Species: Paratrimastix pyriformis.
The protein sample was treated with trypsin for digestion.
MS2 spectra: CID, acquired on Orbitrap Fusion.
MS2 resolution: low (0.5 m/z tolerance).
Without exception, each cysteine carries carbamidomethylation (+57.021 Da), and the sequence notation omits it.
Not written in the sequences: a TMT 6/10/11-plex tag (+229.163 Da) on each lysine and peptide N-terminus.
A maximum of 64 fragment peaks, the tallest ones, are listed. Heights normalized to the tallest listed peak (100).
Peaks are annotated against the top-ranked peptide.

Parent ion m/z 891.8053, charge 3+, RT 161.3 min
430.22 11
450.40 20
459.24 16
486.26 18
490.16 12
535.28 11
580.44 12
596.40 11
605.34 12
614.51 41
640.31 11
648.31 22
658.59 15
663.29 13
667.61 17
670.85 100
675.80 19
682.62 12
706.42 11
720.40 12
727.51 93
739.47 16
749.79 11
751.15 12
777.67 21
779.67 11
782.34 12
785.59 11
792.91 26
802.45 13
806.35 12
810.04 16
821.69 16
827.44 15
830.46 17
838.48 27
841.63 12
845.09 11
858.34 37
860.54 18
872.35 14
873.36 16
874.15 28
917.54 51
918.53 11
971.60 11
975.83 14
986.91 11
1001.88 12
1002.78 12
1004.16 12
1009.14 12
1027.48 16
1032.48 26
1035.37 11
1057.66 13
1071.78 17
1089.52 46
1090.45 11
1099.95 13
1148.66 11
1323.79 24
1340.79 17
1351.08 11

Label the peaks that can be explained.
459.24 -> y7++; 490.16 -> y3; 605.34 -> y4; 614.51 -> b9++; 648.31 -> b4; 667.61 -> y11++; 670.85 -> b10++; 706.42 -> y5; 727.51 -> b11++; 792.91 -> b12++; 802.45 -> y6-H2O; 821.69 -> b13++; 830.46 -> a6; 858.34 -> b6; 917.54 -> y7; 918.53 -> y7 M+1; 971.60 -> b7; 1032.48 -> y8; 1089.52 -> y9; 1090.45 -> y9 M+1; 1340.79 -> b10

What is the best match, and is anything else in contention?
TEGMPLLQQILMGDPNTDGGK
How sure: confident

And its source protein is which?
E3 ubiquitin-protein ligase HERC2 (PAPYR_6903, A0ABQ8UH86), residues 886 to 906.

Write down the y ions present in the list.
y3, y4, y5, y7, y8, y9 and y11.

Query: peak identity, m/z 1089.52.
Peak m/z 1089.52 -> y9: the last 9 residues (GDPNTDGGK), charge 1+.

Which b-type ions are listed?
b4, b6, b7, b9, b10, b11, b12 and b13.